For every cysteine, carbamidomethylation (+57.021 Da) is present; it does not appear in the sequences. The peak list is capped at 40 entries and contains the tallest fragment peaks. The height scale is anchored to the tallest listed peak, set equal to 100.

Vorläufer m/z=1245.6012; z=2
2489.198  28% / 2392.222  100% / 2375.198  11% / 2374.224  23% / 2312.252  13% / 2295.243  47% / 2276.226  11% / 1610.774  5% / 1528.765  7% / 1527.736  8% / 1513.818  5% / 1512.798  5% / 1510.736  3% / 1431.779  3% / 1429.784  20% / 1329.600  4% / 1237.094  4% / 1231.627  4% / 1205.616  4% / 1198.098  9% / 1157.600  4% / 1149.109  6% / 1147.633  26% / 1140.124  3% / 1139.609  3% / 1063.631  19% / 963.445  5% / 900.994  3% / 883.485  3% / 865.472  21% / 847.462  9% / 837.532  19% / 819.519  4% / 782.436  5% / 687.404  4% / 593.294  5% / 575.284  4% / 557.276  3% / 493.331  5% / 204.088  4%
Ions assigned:
493.331 y4
837.532 y7 +PK(+4)D
1063.631 y9 +PE
1527.736 y13
593.294 b6
782.436 b8 +GK(+4)
963.445 b9 +T(ph)
819.519 y7-H2O
1429.784 y13-H3PO4
1510.736 y13-NH3
1610.774 y14-H3PO4
575.284 b6-H2O
865.472 b9-H3PO4
1329.600 b13-H3PO4
1237.094 parent-NH3(2+)
687.404 PK(+4)DQTL internal
ID: TSSAFVGK(+4)T(ph)PEAS(ph)PEPK(+4)DQTLK(+4) (prob. 90%)
Molecular formula: C101H154[2H]12N26O42P2; Monoisotopic mass: 2489.1881 Da; Error: -0.1 ppm; Intensity explained: 29%; Protein match: 26S proteasome non-ATPase regulatory subunit 1 (PSMD1, Q99460); Position in protein: 303-324; Measured neutral mass: 2489.188 Da

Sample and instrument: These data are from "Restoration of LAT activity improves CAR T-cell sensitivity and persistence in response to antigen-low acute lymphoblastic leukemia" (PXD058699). The sample is from Homo sapiens. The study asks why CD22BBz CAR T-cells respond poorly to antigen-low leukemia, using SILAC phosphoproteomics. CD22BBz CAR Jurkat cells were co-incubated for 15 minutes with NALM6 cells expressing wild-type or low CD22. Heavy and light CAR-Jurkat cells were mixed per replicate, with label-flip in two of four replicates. The peptides result from digestion with trypsin. These spectra were measured on Q Exactive HF-X. These are deconvoluted peaks, so an ion of higher charge, the precursor included, can appear at its 1+ m/z.